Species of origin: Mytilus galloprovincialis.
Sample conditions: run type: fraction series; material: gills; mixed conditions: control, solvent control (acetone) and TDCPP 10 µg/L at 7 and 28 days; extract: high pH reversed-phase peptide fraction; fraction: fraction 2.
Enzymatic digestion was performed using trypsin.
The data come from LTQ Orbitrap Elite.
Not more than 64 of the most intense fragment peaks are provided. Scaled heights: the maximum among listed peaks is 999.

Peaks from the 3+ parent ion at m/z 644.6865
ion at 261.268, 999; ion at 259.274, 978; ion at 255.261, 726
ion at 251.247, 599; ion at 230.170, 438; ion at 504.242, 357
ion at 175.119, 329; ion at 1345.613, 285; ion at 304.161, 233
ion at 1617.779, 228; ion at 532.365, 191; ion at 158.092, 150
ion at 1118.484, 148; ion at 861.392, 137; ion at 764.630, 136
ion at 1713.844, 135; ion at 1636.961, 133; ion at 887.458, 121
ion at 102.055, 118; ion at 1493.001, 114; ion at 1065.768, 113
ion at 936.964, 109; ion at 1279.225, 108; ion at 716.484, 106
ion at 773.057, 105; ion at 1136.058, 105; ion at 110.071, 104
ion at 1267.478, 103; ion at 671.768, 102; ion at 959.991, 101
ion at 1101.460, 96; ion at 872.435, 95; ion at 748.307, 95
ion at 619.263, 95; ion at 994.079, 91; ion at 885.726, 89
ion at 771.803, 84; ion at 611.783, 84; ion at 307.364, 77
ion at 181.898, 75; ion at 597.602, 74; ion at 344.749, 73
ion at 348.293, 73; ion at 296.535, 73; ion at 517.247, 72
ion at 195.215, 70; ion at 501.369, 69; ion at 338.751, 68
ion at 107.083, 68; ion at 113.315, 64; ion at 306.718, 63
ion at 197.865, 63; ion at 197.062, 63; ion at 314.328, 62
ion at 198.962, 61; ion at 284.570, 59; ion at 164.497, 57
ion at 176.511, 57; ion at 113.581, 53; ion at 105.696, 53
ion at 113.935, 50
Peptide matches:
- [TMT6plex]-K[TMT6plex]VQQELEDAEER [99%]
Mods: a TMT 6/10/11-plex tag on the N-terminus and a TMT 6/10/11-plex tag on K1; Precursor mass error: +0.6 ppm; Matched intensity: 25%; Backbone bonds with an ion: 8 of 11; Order not shown by the fragments: V2-Q3, Q4-E5, A9-E10
Peak identities:
y1	175.119
y2	304.161
y4	504.242
y5	619.263
y6	748.307
y7	861.392
y9	1118.484
y11	1345.613
y1-NH3	158.092
y9-NH3	1101.460
imm E	102.055
cleaved tag	230.170